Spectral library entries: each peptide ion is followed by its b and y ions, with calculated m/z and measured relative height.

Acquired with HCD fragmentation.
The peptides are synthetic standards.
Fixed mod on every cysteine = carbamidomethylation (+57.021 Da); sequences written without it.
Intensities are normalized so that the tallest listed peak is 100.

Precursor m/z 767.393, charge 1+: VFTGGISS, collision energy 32
m/z: 668.3250; Int: 7 <y7>
m/z: 662.3508; Int: 15 <b7>
m/z: 575.3188; Int: 26 <b6>
m/z: 521.2566; Int: 28 <y6>
m/z: 462.2347; Int: 100 <b5>
m/z: 420.2089; Int: 14 <y5>
m/z: 405.2133; Int: 9 <b4>
m/z: 348.1918; Int: 33 <b3>
m/z: 247.1441; Int: 99 <b2>
m/z: 193.0819; Int: 59 <y2>
m/z: 106.0499; Int: 3 <y1>

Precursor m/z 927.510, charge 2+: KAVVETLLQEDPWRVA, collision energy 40
m/z: 1456.7430; Int: 2 <y12>
m/z: 1327.7004; Int: 4 <y11>
m/z: 1226.6627; Int: 3 <b11>
m/z: 1113.5687; Int: 5 <y9>
m/z: 1000.4847; Int: 4 <y8>
m/z: 872.4261; Int: 2 <y7>
m/z: 743.3835; Int: 4 <y6>
m/z: 741.4505; Int: 1 <b7>
m/z: 628.3665; Int: 100 <b6>
m/z: 531.3038; Int: 2 <y4>
m/z: 527.3188; Int: 2 <b5>
m/z: 398.2762; Int: 5 <b4>
m/z: 345.2245; Int: 4 <y3>
m/z: 299.2078; Int: 12 <b3>
m/z: 200.1394; Int: 7 <b2>

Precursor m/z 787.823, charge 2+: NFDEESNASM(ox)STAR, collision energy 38
m/z: 1313.5273; Int: 17 <y12>
m/z: 1198.5005; Int: 12 <y11>
m/z: 1069.4579; Int: 25 <y10>
m/z: 940.4153; Int: 55 <y9>
m/z: 853.3832; Int: 29 <y8>
m/z: 739.3403; Int: 36 <y7>
m/z: 668.3032; Int: 55 <y6>
m/z: 635.2308; Int: 3 <b5>
m/z: 581.2712; Int: 19 <y5>
m/z: 506.1881; Int: 13 <b4>
m/z: 434.2358; Int: 52 <y4>
m/z: 377.1456; Int: 54 <b3>
m/z: 347.2037; Int: 25 <y3>
m/z: 262.1186; Int: 100 <b2>
m/z: 246.1561; Int: 28 <y2>
m/z: 175.1190; Int: 42 <y1>

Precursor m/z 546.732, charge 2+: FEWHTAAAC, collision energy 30
m/z: 945.3883; Int: 3 <y8>
m/z: 914.4155; Int: 16 <b8>
m/z: 843.3784; Int: 23 <b7>
m/z: 816.3458; Int: 9 <y7>
m/z: 772.3413; Int: 10 <b6>
m/z: 701.3042; Int: 6 <b5>
m/z: 630.2664; Int: 2 <y6>
m/z: 600.2565; Int: 4 <b4>
m/z: 493.2075; Int: 1 <y5>
m/z: 422.1928; Int: 2 <b7^2>
m/z: 386.6743; Int: 2 <b6^2>
m/z: 321.1227; Int: 3 <y3>
m/z: 277.1183; Int: 6 <b2>
m/z: 250.0856; Int: 32 <y2>
m/z: 179.0485; Int: 100 <y1>

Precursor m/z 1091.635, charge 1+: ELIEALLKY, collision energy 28
m/z: 962.5921; Int: 2 <y8>
m/z: 910.5608; Int: 4 <b8>
m/z: 849.5081; Int: 3 <y7>
m/z: 782.4658; Int: 33 <b7>
m/z: 736.4240; Int: 8 <y6>
m/z: 669.3818; Int: 100 <b6>
m/z: 607.3813; Int: 14 <y5>
m/z: 556.2977; Int: 84 <b5>
m/z: 536.3442; Int: 10 <y4>
m/z: 485.2606; Int: 10 <b4>
m/z: 423.2602; Int: 12 <y3>
m/z: 356.2180; Int: 12 <b3>
m/z: 310.1761; Int: 11 <y2>
m/z: 243.1339; Int: 10 <b2>

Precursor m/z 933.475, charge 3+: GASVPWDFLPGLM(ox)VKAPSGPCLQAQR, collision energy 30
m/z: 1825.9412; Int: 4 <y17>
m/z: 1558.7828; Int: 1 <y14>
m/z: 1411.7474; Int: 5 <y13>
m/z: 1312.6791; Int: 12 <y12>
m/z: 1242.6300; Int: 50 <y22^2>
m/z: 1194.1035; Int: 8 <y21^2>
m/z: 1184.5841; Int: 30 <y11>
m/z: 1113.5470; Int: 67 <y10>
m/z: 1101.0640; Int: 18 <y20^2>
m/z: 1092.5344; Int: 3 <b21^2>
m/z: 1043.5504; Int: 13 <y19^2>
m/z: 1016.4942; Int: 5 <y9>
m/z: 970.0162; Int: 15 <y18^2>
m/z: 929.4622; Int: 8 <y8>
m/z: 913.4742; Int: 100 <y17^2>
m/z: 872.4407; Int: 6 <y7>
m/z: 864.9478; Int: 4 <y16^2>
m/z: 836.4371; Int: 3 <y15^2>
m/z: 779.8951; Int: 3 <y14^2>
m/z: 706.3774; Int: 2 <y13^2>
m/z: 656.8431; Int: 3 <y12^2>
m/z: 615.3573; Int: 1 <y5>
m/z: 592.7957; Int: 1 <y11^2>
m/z: 557.2771; Int: 6 <y10^2>
m/z: 502.2732; Int: 4 <y4>
m/z: 374.2146; Int: 4 <y3>
m/z: 315.1663; Int: 7 <b4>
m/z: 303.1775; Int: 1 <y2>
m/z: 216.0979; Int: 39 <b3>
m/z: 175.1190; Int: 7 <y1>
m/z: 129.0659; Int: 5 <b2>

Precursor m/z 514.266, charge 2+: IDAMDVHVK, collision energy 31
m/z: 914.4400; Int: 100 <y8>
m/z: 799.4131; Int: 79 <y7>
m/z: 782.3502; Int: 2 <b7>
m/z: 728.3760; Int: 30 <y6>
m/z: 597.3355; Int: 35 <y5>
m/z: 482.3085; Int: 27 <y4>
m/z: 457.7237; Int: 6 <y8^2>
m/z: 400.2102; Int: 7 <y7^2>
m/z: 383.2401; Int: 30 <y3>
m/z: 364.6916; Int: 3 <y6^2>
m/z: 300.1554; Int: 21 <b3>
m/z: 246.1812; Int: 8 <y2>
m/z: 229.1183; Int: 64 <b2>
m/z: 147.1128; Int: 7 <y1>

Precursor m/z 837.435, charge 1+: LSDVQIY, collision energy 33
m/z: 656.3614; Int: 7 <b6>
m/z: 543.2773; Int: 42 <b5>
m/z: 423.2238; Int: 4 <y3>
m/z: 415.2187; Int: 44 <b4>
m/z: 316.1503; Int: 100 <b3>
m/z: 295.1652; Int: 6 <y2>
m/z: 201.1234; Int: 12 <b2>
m/z: 182.0812; Int: 28 <y1>

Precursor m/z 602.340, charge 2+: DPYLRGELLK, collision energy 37
m/z: 1057.5676; Int: 16 <b9>
m/z: 991.5935; Int: 27 <y8>
m/z: 944.4836; Int: 53 <b8>
m/z: 831.3995; Int: 57 <b7>
m/z: 828.5302; Int: 21 <y7>
m/z: 715.4461; Int: 7 <y6>
m/z: 645.3355; Int: 2 <b5>
m/z: 559.3450; Int: 3 <y5>
m/z: 544.8268; Int: 100 <y9^2>
m/z: 496.3004; Int: 3 <y8^2>
m/z: 472.7455; Int: 3 <b8^2>
m/z: 416.2034; Int: 10 <b7^2>
m/z: 376.1503; Int: 6 <b3>
m/z: 373.2809; Int: 8 <y3>
m/z: 260.1969; Int: 33 <y2>
m/z: 213.0870; Int: 14 <b2>
m/z: 147.1128; Int: 93 <y1>

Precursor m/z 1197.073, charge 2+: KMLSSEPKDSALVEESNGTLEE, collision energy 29
m/z: 1515.7723; Int: 10 <b14>
m/z: 1386.7297; Int: 45 <b13>
m/z: 1287.6613; Int: 38 <b12>
m/z: 1174.5773; Int: 24 <b11>
m/z: 1133.0255; Int: 7 <y21^2>
m/z: 1123.5465; Int: 83 <b21^2>
m/z: 1106.4847; Int: 10 <y10>
m/z: 1103.5402; Int: 10 <b10>
m/z: 1059.0251; Int: 62 <b20^2>
m/z: 1016.5081; Int: 24 <b9>
m/z: 1007.4164; Int: 14 <y9>
m/z: 1002.4832; Int: 79 <b19^2>
m/z: 951.9593; Int: 28 <b18^2>
m/z: 923.4485; Int: 17 <b17^2>
m/z: 878.3738; Int: 14 <y8>
m/z: 866.4271; Int: 10 <b16^2>
m/z: 822.9111; Int: 17 <b15^2>
m/z: 758.3898; Int: 17 <b14^2>
m/z: 749.3312; Int: 17 <y7>
m/z: 693.8685; Int: 7 <b13^2>
m/z: 676.3334; Int: 100 <b6>
m/z: 662.2991; Int: 17 <y6>
m/z: 547.2908; Int: 14 <b5>
m/z: 491.2348; Int: 10 <y4>
m/z: 460.2588; Int: 14 <b4>
m/z: 390.1871; Int: 14 <y3>
m/z: 373.2268; Int: 21 <b3>
m/z: 277.1030; Int: 10 <y2>
m/z: 260.1427; Int: 3 <b2>

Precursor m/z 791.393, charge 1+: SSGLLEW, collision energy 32
m/z: 587.3035; Int: 15 <b6>
m/z: 458.2609; Int: 34 <b5>
m/z: 345.1768; Int: 100 <b4>
m/z: 334.1397; Int: 9 <y2>
m/z: 232.0928; Int: 59 <b3>
m/z: 205.0972; Int: 33 <y1>

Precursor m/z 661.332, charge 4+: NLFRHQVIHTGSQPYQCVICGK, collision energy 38
m/z: 1145.6327; Int: 11 <b9>
m/z: 1124.5227; Int: 6 <y9>
m/z: 1027.4700; Int: 11 <y8>
m/z: 1008.5737; Int: 56 <b8>
m/z: 895.4897; Int: 30 <b7>
m/z: 889.9579; Int: 10 <b15^2>
m/z: 864.4066; Int: 25 <y7>
m/z: 796.4213; Int: 14 <b6>
m/z: 760.3882; Int: 49 <b19^3>
m/z: 759.8998; Int: 71 <b13^2>
m/z: 736.3480; Int: 51 <y6>
m/z: 695.8705; Int: 45 <b12^2>
m/z: 668.3627; Int: 12 <b5>
m/z: 652.3546; Int: 27 <b11^2>
m/z: 623.8438; Int: 6 <b10^2>
m/z: 576.3174; Int: 45 <y5>
m/z: 573.3199; Int: 36 <b9^2>
m/z: 531.3038; Int: 7 <b4>
m/z: 506.9357; Int: 7 <b13^3>
m/z: 504.7905; Int: 6 <b8^2>
m/z: 477.2490; Int: 81 <y4>
m/z: 464.2495; Int: 16 <b12^3>
m/z: 448.2485; Int: 22 <b7^2>
m/z: 398.7143; Int: 15 <b6^2>
m/z: 364.1649; Int: 100 <y3>
m/z: 228.1343; Int: 11 <b2>
m/z: 204.1343; Int: 24 <y2>
m/z: 147.1128; Int: 32 <y1>